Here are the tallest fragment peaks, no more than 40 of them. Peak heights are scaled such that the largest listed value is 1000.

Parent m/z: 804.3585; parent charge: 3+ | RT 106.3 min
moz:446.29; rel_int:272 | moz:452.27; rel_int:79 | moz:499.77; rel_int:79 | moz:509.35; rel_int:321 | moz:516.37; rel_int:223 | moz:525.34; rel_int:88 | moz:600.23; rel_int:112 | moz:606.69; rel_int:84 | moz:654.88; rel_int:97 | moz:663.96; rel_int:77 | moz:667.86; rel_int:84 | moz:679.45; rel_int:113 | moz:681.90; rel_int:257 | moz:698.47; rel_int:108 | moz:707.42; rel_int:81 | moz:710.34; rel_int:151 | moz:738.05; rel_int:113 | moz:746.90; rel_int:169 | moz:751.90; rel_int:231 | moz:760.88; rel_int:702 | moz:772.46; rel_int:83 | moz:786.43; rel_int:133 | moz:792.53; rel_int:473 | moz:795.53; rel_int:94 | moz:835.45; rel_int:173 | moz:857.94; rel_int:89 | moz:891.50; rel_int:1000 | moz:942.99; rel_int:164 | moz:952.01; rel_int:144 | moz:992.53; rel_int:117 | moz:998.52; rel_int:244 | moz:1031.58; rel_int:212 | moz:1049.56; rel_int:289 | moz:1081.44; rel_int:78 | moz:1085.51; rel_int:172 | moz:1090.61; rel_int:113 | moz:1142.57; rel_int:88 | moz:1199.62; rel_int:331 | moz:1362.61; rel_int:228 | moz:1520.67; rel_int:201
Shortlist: {"[TMT6plex]-MGMGNN[Deamidated]YSGGYGTPDGLGGYGR": "low", "[TMT6plex]-MGMGN[Deamidated]NYSGGYGTPDGLGGYGR": "low"}
Organism: Homo sapiens
Measured neutral mass: 2410.054 Da
Peak labels, assuming the first:
891.50,y9
760.88,b13++
1199.62,b10
509.35,y5
1049.56,y11
446.29,y9++
681.90,b11++
998.52,b7
751.90,b13-H2O++
1362.61,b11
516.37,y11-H2O++
1031.58,y11-H2O
1520.67,b13
835.45,b6
1085.51,b8
942.99,b17-H2O++
710.34,b12++
952.01,b17++
992.53,y10
1090.61,b20++
679.45,y7
698.47,y15-H2O++
654.88,y14-H2O++
857.94,b15-H2O++
525.34,y11++
1142.57,b9
606.69,y12++
707.42,y15++
452.27,y4
499.77,b7++
1081.44,b20-H2O++
663.96,y14++

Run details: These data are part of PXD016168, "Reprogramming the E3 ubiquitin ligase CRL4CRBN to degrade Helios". Biological source: Homo sapiens. Sample details: run type: fraction series; strain: Jurkat; material: cells; health: T-cell acute lymphoblastic leukemia cell line; time: 4 hours; tmt channels: vehicle (DMSO) x3, ALV1 1 µM, ALV2 1 µM; fraction: 15. Digestion enzyme: trypsin. Recorded with CID fragmentation (instrument: Orbitrap Fusion Lumos). Fragment tolerance: 0.5 m/z.